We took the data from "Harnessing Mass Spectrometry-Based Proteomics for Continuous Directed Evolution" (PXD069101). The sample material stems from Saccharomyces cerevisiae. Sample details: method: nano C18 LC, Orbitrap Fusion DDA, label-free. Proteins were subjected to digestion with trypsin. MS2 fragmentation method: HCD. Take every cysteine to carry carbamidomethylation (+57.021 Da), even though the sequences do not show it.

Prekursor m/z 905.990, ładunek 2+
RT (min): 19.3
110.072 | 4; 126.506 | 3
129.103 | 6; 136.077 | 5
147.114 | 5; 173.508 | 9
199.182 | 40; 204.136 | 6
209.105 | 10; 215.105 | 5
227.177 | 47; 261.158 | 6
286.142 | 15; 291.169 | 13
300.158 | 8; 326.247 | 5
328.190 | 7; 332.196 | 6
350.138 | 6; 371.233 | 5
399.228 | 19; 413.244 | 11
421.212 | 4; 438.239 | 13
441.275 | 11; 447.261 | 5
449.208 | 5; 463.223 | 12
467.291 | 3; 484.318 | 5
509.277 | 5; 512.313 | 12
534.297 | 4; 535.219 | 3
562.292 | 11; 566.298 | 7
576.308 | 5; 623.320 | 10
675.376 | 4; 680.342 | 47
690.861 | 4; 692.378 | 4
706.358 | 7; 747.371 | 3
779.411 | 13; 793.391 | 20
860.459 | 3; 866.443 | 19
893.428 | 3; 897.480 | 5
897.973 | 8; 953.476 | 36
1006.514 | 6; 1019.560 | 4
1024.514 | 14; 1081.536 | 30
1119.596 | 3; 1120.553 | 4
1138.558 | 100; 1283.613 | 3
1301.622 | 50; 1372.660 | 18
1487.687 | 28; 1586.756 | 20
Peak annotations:
147.114: y1
261.158: y2
332.196: y3
692.378: y6
209.105: b2
893.428: b8
1006.514: b9
1119.596: b10
690.861: b12++
129.103: y1-H2O
897.480: prec-NH3++
110.072: imm(H)
First choice: HANLNNTQIINFVANK
Confidence: 90%
Mods: none
Elemental formula: C79H127N25O24
Matched intensity: 8%
From protein: Clathrin heavy chain (CHC1, P22137)
Residues: 148-163
Stretches of unproven order: H1-A2, N3-Q8, N11-F12